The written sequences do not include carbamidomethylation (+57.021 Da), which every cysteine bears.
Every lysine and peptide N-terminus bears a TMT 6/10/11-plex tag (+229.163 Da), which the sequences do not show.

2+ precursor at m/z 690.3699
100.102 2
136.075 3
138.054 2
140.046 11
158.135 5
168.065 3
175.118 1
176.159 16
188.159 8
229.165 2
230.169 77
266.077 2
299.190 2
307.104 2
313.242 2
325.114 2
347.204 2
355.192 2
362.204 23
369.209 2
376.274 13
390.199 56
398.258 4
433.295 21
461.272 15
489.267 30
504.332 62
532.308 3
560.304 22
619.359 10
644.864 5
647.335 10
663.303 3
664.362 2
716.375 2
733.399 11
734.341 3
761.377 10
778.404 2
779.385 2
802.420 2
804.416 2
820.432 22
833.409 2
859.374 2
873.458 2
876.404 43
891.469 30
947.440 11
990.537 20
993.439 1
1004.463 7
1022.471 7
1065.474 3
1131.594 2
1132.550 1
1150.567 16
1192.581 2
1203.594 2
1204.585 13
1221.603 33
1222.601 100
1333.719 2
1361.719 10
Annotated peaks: 376.27 [y1+ +K]; 433.30 [y2+ +G]; 504.33 [y3+ +A]; 619.36 [y4+ +D]; 733.40 [y5+ +N]; 820.43 [y6+ +S]; 891.47 [y7+ +A]; 990.54 [y8+ +V]; 390.20 [b1+ +C]; 489.27 [b2+ +V]; 560.30 [b3+ +A]; 647.34 [b4+ +S]; 761.38 [b5+ +N]; 876.40 [b6+ +D]; 947.44 [b7+ +A]; 1004.46 [b8+ +G]; 716.38 [y5-NH3+]; 802.42 [y6-H2O+]; 873.46 [y7-H2O+]; 859.37 [b6-NH3+]; 362.20 [a1+]; 461.27 [a2+]; 532.31 [a3+]; 230.17 [cleaved tag]
Putative peptide: CVASNDAGK
P(correct): 99%
Modifications: only the fixed ones
Elemental formula: C51[13C]8H100N14[15N]2O19S
Calculated monoisotopic mass: 1378.7280 Da
Share of listed intensity explained: 64%
Cleavages seen: 8 of 8
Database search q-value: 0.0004
Protein: Ig-like domain-containing protein (NEMVEDRAFT_v1g80686, A7RGL8)
Organism: Nematostella vectensis
Observed mass: 1378.725 Da
Order not shown by the fragments: none

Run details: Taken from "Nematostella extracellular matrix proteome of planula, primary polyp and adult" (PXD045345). Sample origin: Nematostella vectensis. The sample: material: decellularized mesoglea (extracellular matrix). Cleaved with trypsin. MS instrument: Q Exactive.